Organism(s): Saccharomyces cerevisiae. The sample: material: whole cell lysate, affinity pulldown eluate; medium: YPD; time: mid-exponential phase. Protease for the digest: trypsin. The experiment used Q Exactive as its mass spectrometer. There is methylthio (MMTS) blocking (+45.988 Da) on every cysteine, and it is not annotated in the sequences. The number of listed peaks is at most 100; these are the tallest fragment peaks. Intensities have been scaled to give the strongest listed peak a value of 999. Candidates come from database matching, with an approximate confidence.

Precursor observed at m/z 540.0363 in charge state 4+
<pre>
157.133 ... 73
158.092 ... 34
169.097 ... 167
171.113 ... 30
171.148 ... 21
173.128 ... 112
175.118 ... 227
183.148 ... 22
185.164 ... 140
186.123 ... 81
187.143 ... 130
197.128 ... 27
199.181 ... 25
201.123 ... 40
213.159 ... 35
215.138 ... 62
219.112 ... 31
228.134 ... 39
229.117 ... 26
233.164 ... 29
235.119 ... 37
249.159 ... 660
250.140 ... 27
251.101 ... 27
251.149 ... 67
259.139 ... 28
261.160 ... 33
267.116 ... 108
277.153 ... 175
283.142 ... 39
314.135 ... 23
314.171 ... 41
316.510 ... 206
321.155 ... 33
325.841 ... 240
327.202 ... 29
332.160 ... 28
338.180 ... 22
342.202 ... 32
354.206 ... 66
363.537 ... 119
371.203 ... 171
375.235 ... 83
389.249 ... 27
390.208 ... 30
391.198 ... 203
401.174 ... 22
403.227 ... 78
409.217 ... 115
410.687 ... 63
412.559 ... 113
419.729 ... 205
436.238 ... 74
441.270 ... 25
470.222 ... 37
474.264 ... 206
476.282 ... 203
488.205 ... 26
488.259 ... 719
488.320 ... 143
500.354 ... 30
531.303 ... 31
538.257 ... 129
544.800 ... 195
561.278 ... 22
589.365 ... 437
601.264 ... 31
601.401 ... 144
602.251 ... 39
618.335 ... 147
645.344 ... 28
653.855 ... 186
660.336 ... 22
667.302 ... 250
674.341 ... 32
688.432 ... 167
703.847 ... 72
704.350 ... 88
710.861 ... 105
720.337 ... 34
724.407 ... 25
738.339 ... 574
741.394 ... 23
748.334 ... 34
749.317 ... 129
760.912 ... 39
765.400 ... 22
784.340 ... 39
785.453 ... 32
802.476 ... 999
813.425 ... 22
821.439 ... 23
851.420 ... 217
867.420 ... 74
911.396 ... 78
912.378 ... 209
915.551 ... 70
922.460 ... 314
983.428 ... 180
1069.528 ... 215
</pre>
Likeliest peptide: RRGELEPHLFAIAEEAYR, probability 99%
Modifications: none | Molecular formula: C96H149N29O28 | Calculated monoisotopic mass: 2156.1127 Da | Error: +1.6 ppm | Share of listed intensity explained: 39% | From protein: Myosin-2 (MYO2, P19524) | Order taken from the database: R1-E4, L5-E6
Peak identities:
y1-NH3: 158.092
y1: 175.118
b4(2+): 250.140
internal IAE: 314.171
y2-NH3: 321.155
b8(3+): 325.841
y2: 338.180
b9(3+): 363.537
b6(2+): 371.203
y3: 409.217
b10(3+): 412.559
b7(2+): 419.729
b11(3+): 436.238
b8(2+): 488.259
y4: 538.257
b9(2+): 544.800
b10(2+): 618.335
b11-NH3(2+): 645.344
b11(2+): 653.855
y11(2+): 660.336
y5: 667.302
y6: 738.339
b6: 741.394
y7: 851.420
y8: 922.460
y9: 1069.528
Probably co-isolated: YINVLSITR, charge 2, m/z 539.82; its peaks: b2 277.153, y3 389.249, b3 391.198, y4 476.282, y5 589.365, y6 688.432, y7 802.476